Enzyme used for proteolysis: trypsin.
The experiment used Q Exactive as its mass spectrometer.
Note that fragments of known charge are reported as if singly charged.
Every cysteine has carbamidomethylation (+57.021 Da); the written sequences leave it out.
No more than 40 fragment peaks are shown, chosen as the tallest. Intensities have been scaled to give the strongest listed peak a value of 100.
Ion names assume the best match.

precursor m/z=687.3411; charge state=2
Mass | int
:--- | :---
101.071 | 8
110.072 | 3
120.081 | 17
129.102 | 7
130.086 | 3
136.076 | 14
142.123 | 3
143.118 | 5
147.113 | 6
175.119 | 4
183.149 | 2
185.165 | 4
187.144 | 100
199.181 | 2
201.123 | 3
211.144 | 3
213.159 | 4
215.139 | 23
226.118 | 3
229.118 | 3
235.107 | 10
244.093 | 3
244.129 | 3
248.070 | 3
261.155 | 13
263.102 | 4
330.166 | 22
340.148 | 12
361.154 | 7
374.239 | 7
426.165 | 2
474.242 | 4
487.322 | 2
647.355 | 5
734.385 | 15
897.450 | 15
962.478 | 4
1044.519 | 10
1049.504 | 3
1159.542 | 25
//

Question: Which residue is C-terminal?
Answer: The residue is lysine (K).

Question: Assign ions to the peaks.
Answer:
* 147.113 = y1 +K
* 261.155 = y2 +N
* 374.239 = y3 +I
* 487.322 = y4 +L
* 647.355 = y5 +C
* 734.385 = y6 +S
* 897.450 = y7 +Y
* 1044.519 = y8 +F
* 1159.542 = y9 +D
* 215.139 = b2 +TL
* 330.166 = b3 +D
* 129.102 = y1-H2O
* 130.086 = y1-NH3
* 244.129 = y2-NH3
* 187.144 = a2
* 201.123 = int. LD-CO
* 229.118 = int. LD
* 235.107 = int. DF-CO
* 248.070 = int. SC
* 263.102 = int. DF
* 361.154 = int. SCL
* 426.165 = int. DFY
* 120.081 = F immonium
* 136.076 = Y immonium

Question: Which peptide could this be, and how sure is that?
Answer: TLDFYSCLINK (99%)

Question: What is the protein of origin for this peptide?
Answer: Titin isoform X1 (ttn.2, A0AC58GHF7), residues 20211 to 20221.

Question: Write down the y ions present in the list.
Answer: y1, y2, y3, y4, y5, y6, y7, y8 and y9.

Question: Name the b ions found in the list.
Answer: b2 and b3.

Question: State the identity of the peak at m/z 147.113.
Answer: m/z 147.113 is assigned as y1, that is, the last residue (K), charge 1+.